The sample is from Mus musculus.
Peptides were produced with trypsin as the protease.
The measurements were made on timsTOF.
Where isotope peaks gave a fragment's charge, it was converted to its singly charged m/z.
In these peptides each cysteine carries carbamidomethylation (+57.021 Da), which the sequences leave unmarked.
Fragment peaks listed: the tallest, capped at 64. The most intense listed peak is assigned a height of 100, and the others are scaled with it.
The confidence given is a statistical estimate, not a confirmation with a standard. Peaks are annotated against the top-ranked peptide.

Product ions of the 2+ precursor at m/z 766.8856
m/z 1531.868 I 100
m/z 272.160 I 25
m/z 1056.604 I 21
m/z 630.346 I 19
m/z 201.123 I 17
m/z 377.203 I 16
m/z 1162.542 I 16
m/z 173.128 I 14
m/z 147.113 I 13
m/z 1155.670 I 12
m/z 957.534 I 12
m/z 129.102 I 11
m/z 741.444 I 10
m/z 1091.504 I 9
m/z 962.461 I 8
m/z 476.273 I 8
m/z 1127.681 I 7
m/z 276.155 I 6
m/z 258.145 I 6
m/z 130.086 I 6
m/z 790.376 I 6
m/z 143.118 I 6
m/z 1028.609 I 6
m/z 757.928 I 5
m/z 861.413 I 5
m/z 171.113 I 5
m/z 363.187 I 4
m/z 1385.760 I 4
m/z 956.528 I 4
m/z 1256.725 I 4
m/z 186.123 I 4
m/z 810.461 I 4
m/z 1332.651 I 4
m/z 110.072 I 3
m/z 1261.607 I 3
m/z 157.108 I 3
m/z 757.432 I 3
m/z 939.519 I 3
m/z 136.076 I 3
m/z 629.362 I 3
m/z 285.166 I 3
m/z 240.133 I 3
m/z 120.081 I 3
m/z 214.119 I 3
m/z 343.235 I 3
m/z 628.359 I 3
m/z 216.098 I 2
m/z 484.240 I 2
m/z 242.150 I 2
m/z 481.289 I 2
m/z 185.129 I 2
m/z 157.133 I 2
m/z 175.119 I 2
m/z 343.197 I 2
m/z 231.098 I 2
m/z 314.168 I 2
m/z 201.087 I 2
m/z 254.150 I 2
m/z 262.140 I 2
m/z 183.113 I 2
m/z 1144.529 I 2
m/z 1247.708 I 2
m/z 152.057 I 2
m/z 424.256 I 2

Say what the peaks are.
147.11	y(1)
262.14	y(2)
363.19	y(3)
476.27	y(4)
630.35	y(6)
790.38	y(7)
861.41	y(8)
962.46	y(9)
1091.50	y(10)
1162.54	y(11)
1261.61	y(12)
1332.65	y(13)
201.12	b(2)
272.16	b(3)
129.10	y(1)-H2O
130.09	y(1)-NH3
1144.53	y(11)-H2O
183.11	b(2)-H2O
254.15	b(3)-H2O
424.26	b(5)-H2O
173.13	a(2)
242.15	internal-AVA
484.24	internal-PGITD

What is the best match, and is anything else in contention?
SIAVAETACPGITDK
Certainty: secure, 99%

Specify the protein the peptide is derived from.
Serine/threonine-protein kinase 26 (Stk26, Q99JT2), residues 384 to 398.

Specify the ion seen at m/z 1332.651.
For m/z 1332.651, the assignment is y(13): the last 13 residues (AVAETACPGITDK), charge 1+.